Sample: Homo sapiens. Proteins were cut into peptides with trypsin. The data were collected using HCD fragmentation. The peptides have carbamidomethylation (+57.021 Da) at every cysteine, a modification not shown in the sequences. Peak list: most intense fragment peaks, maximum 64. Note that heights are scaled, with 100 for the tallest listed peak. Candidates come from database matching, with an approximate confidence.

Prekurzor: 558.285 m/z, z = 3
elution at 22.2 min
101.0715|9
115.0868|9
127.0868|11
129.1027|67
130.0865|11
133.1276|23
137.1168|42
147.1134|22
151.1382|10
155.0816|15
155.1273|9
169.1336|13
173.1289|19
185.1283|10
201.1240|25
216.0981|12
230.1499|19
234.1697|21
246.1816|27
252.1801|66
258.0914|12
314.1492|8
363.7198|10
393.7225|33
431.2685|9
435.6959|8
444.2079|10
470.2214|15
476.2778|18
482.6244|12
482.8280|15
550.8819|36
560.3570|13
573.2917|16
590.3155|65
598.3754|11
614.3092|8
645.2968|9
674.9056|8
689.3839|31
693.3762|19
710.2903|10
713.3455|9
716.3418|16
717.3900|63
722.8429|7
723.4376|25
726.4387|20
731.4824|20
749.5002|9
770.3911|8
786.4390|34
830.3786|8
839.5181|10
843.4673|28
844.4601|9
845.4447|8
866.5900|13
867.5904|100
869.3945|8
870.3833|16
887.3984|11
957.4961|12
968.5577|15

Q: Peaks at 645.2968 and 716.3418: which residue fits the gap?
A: The difference is 71.0450, which corresponds to alanine (A), residue mass 71.0371.

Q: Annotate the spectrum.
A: 147.1134 [y1], 246.1816 [y2], 476.2778 [y4], 590.3155 [y5], 689.3839 [y6], 786.4390 [y7], 393.7225 [y7++], 843.4673 [y8], 957.4961 [y9], 230.1499 [b2], 645.2968 [b6], 716.3418 [b7], 830.3786 [b8], 887.3984 [b9], 444.2079 [b9++], 129.1027 [y1-H2O], 130.0865 [y1-NH3], 573.2917 [y5-NH3], 713.3455 [y14-H2O++], 314.1492 [b6-H2O++], 869.3945 [b9-H2O], 870.3833 [b9-NH3], 435.6959 [b9-NH3++]

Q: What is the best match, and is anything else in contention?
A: {"KTPCGTANGPVNTEVK": 0.99}

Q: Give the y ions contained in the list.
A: y1, y2, y4, y5, y6, y7, y8 and y9.

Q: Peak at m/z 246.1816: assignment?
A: The m/z 246.1816 peak is y2, meaning the last 2 residues (VK), charge 1+.